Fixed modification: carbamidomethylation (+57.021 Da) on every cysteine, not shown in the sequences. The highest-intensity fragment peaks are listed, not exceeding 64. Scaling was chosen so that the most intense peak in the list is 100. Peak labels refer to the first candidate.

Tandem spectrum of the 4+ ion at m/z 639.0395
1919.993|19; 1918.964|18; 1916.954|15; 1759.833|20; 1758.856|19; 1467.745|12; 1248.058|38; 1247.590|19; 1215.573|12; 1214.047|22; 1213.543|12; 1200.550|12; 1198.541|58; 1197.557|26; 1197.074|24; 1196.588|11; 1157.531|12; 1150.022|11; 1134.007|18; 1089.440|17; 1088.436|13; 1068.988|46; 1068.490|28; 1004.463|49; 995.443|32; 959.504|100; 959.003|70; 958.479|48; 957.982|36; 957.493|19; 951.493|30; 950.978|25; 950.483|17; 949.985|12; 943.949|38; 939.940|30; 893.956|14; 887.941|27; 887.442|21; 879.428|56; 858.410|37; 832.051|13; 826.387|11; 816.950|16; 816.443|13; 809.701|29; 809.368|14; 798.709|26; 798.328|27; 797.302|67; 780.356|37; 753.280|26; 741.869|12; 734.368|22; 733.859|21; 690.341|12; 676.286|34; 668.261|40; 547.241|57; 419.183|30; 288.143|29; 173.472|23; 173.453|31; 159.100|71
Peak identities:
ion	m/z
z1	159.100
z2	288.143
z3	419.183
z4	547.241
c6	668.261
z5	676.286
z11^2	690.341
z12^2	733.859
c15^2	780.356
c7	797.302
z21^3	809.368
z21^3 isotope	809.701
c16^2	858.410
z15^2	879.428
c17^2	939.940
z16^2	943.949
z7	995.443
c18^2	1004.463
c19^2	1068.490
c19^2 isotope	1068.988
c10	1088.436
c10 isotope	1089.440
c20^2	1134.007
c21^2	1198.541
z21^2	1213.543
z21^2 isotope	1214.047
z15+H	1758.856
Peptide matches:
1. (pyro)-QESADHEGPHSLTLGRYEQMER	0.99
Mods: cyclisation to pyroglutamate on the N-terminus; Molecular formula: C106H161N33O39S; Share of listed intensity explained: 51%; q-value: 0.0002; Source protein: Spectrin beta chain (Sptbn4, Q8VIE5); Residues: 2266-2287; Species: Mus musculus; Residues whose order the peaks leave open: E2-H6, G8-H10, L12-G15

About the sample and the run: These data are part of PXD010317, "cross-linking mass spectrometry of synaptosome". The biological material was derived from Mus musculus. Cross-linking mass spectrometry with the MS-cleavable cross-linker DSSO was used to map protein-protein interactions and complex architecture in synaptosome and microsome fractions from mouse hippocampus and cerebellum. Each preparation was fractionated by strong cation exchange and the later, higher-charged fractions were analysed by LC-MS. Sample conditions: run type: fraction series; strain: C57BL/6; material: hippocampus; extract: synaptosome fraction; treatment: DSSO cross-linking; fraction: SCX fraction 18. Enzymatic digestion was performed using trypsin. For these measurements the instrument was LTQ Orbitrap Elite and fragmentation was done by ETD.